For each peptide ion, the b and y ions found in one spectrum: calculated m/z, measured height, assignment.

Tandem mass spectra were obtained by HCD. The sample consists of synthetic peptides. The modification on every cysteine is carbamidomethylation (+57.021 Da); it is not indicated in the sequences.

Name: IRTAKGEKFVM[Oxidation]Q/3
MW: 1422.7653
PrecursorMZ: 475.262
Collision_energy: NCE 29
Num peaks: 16
147.076 100 y1
270.192 7 b2
285.690 10 b5^2
294.112 27 y2
314.200 7 b6^2
371.240 5 b3
378.722 7 b7^2
442.277 29 b4
442.769 17 b8^2
516.303 15 b9^2
565.838 41 b10^2
570.372 15 b5
639.355 41 b11^2
756.436 2 b7
854.408 5 y7
884.531 2 b8

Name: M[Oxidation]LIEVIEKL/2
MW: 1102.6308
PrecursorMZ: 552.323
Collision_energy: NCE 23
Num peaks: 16
132.102 5 y1
260.197 26 y2
261.127 53 b2
374.211 57 b3
389.239 19 y3
422.263 3 y7^2
486.775 21 b8^2
502.324 26 y4
503.253 16 b4
601.392 23 y5
602.322 21 b5
715.406 19 b6
730.435 81 y6
843.519 100 y7
956.603 10 y8
972.543 6 b8

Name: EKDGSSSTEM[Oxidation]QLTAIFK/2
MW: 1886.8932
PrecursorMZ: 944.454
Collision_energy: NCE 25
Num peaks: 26
147.113 18 y1
258.145 9 b2
294.181 100 y2
373.172 27 b3
407.265 38 y3
478.302 31 y4
517.225 17 b5
579.350 34 y5
692.434 7 y6
741.325 10 b14^2
792.337 7 b8
797.867 18 b15^2
815.885 6 y15^2
820.493 5 y7
871.401 25 b16^2
879.933 49 y16^2
921.380 21 b9
967.528 24 y8
1096.571 18 y9
1197.618 24 y10
1284.650 28 y11
1371.682 26 y12
1458.714 6 y13
1515.736 18 y14
1594.726 25 b15
1630.763 21 y15

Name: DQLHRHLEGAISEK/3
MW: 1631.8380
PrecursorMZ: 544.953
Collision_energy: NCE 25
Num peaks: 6
244.093 50 b2
450.744 50 b7^2
515.265 50 b8^2
638.841 100 y11^2
695.383 100 y12^2
743.873 100 b13^2

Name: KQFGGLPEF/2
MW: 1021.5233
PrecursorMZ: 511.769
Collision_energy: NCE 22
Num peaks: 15
166.086 43 y1
257.161 2 b2
295.129 4 y2
364.708 10 b7^2
392.182 76 y3
404.229 5 b3
429.229 9 b8^2
461.251 1 b4
505.266 2 y4
518.272 3 b5
619.309 2 y6
631.356 100 b6
728.409 6 b7
766.377 3 y7
857.452 56 b8

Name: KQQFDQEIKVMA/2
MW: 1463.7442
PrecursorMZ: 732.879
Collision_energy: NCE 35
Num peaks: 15
221.095 41 y2
257.161 27 b2
320.164 9 y3
385.219 23 b3
448.259 41 y4
452.712 14 b7^2
532.288 18 b4
561.343 9 y5
622.835 64 b10^2
647.315 41 b5
688.356 9 b11^2
775.373 27 b6
904.416 91 b7
1017.500 100 b8
1145.595 18 b9

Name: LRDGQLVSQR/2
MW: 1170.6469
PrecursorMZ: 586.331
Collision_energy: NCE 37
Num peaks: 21
175.119 100 y1
270.192 9 b2
285.653 3 b5^2
303.178 8 y2
342.195 3 b6^2
385.219 88 b3
390.210 15 y3
391.730 1 b7^2
435.246 2 b8^2
442.241 8 b4
489.278 14 y4
499.275 2 b9^2
570.299 54 b5
602.362 13 y5
683.383 61 b6
730.421 7 y6
782.452 33 b7
787.442 100 y7
869.484 19 b8
902.469 41 y8
997.543 16 b9

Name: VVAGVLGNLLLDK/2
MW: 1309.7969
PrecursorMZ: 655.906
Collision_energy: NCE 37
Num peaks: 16
147.113 14 y1
199.144 100 b2
262.140 28 y2
270.181 16 b3
327.203 52 b4
375.224 42 y3
426.271 6 b5
488.308 37 y4
601.392 19 y5
715.435 13 y6
772.456 74 y7
885.540 73 y8
984.609 10 y9
1041.630 30 y10
1112.667 61 y11
1211.736 1 y12

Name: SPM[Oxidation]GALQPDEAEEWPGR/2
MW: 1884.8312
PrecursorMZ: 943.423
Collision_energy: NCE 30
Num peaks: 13
185.092 4 b2
329.193 39 y3
389.149 11 b4
460.186 26 b5
515.273 14 y4
573.270 18 b6
701.329 18 b7
899.907 11 y16^2
973.437 14 y8
1185.517 100 y10
1313.576 17 y11
1426.660 14 y12
1554.718 8 y14

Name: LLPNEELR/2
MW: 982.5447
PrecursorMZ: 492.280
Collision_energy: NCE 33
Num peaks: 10
175.119 11 y1
227.175 7 b2
288.203 10 y2
379.196 59 y6^2
417.246 5 y3
435.738 2 y7^2
546.288 16 y4
660.331 40 y5
757.384 100 y6
870.468 2 y7